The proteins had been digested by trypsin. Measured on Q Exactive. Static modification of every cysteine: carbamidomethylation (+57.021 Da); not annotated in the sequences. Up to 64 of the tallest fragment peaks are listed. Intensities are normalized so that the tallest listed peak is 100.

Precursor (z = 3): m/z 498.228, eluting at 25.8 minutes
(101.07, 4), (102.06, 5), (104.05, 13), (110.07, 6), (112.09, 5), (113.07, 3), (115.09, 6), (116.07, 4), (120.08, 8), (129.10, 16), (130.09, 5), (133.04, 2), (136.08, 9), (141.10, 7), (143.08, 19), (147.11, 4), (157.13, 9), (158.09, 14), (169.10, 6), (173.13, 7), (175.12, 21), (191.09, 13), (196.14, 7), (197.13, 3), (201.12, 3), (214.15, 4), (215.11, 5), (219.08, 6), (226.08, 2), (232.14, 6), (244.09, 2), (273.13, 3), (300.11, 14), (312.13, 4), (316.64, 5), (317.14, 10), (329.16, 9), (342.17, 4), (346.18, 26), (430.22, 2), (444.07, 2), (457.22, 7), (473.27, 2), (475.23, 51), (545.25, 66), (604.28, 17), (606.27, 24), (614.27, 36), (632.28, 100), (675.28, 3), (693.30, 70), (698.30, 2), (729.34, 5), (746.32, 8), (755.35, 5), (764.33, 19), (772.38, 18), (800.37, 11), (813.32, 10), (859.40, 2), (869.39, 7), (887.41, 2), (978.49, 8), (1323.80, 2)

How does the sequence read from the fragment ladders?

The precursor's neutral mass is 1491.662 Da, given m/z 498.228 and charge 3+.

From the C-terminus, the y series, with water plus one proton (19.018) as its origin:
y1 175.12: +156.10 = R
y2 232.14: +57.02 = G
y3 346.18: +114.04 = N
y4 475.23: +129.05 = E
y5 606.27: +131.04 = M
y6 693.30: +87.03 = S
y7 764.33: +71.03 = A
Gap from the last y ion to MH+: 728.34 = an open gap

b series, read from the N-terminus, starting from a proton (1.007):
b2 317.14: +316.13 = a gap consistent with C(+57.02) + R
b3 430.22: +113.08 = L/I
b4 545.25: +115.03 = D
b5 632.28: +87.03 = S
b6 729.34: +97.06 = P
b7 800.37: +71.03 = A
b8 887.41: +87.04 = S

So far the sequence reads {316.13}LDSPASMENGR, with masses in place of the unread parts. L = Leu or Ile.

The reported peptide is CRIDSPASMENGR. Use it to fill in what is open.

316.13 = C[Carbamidomethyl]R (calculated 316.132)
The peptide's calculated mass is 1491.656 Da.

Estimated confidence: high
Assignments: 102.06 immonium E | 104.05 immonium M | 112.09 immonium R-NH3 | 133.04 a(1) | 141.10 internal PA-CO | 158.09 y(1)-NH3 | 169.10 internal PA | 175.12 y(1) | 191.09 internal SM-CO | 215.11 y(2)-NH3 | 219.08 internal SM | 226.08 internal EN-H2O | 232.14 y(2) | 244.09 internal EN | 273.13 b(4)(2+) | 300.11 b(2)-NH3 | 316.64 b(5)(2+) | 317.14 b(2) | 329.16 y(3)-NH3 | 346.18 y(3) | 430.22 b(3) | 457.22 y(4)-H2O | 475.23 y(4) | 545.25 b(4) | 604.28 a(5) | 606.27 y(5) | 614.27 b(5)-H2O | 632.28 b(5) | 675.28 y(6)-H2O | 693.30 y(6) | 729.34 b(6) | 746.32 y(7)-H2O | 764.33 y(7) | 772.38 a(7) | 800.37 b(7) | 869.39 b(8)-H2O | 887.41 b(8)